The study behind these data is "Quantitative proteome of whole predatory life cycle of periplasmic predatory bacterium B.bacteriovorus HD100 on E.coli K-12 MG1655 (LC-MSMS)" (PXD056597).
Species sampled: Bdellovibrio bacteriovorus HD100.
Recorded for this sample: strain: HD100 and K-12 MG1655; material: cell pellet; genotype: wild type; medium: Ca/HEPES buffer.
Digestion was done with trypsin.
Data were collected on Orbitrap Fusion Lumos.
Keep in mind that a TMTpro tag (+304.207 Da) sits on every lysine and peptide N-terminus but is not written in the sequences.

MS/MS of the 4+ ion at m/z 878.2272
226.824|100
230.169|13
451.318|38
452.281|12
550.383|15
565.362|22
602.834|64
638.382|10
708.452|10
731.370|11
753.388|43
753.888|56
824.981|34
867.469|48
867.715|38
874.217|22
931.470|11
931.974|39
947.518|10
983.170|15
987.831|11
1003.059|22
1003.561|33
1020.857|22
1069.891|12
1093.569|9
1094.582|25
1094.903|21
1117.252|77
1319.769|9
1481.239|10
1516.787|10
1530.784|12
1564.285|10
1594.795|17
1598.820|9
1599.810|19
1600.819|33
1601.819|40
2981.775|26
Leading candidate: FLPAAREDWDLQDSSRPTPLTTSAVK, fairly confident
Formula: C144[13C]14H251N37[15N]4O48; Calculated monoisotopic mass: 3508.8811 Da; Matched intensity: 43%; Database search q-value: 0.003; Source protein: Putative cytochrome c biogenesis protein (Bd1604, Q6MMM2); Residues: 297-322; Measured neutral mass: 3508.880 Da; Order not shown by the fragments: P3-D8, W9-D10, L11-D13, S14-R16, P17-T22, S23-A24
Assigned peaks:
- y1, 451.318
- y2, 550.383
- y4, 708.452
- y13 2+, 824.981
- y16 2+, 1003.059
- b1, 452.281
- b2, 565.362
- b8 2+, 602.834
- b10 2+, 753.388
- b13 2+, 931.470
- b16 3+, 731.370
- b11-H2O, 1600.819
- b11-NH3, 1601.819
- b10 2+ M+1, 753.888
- y16 2+ M+1, 1003.561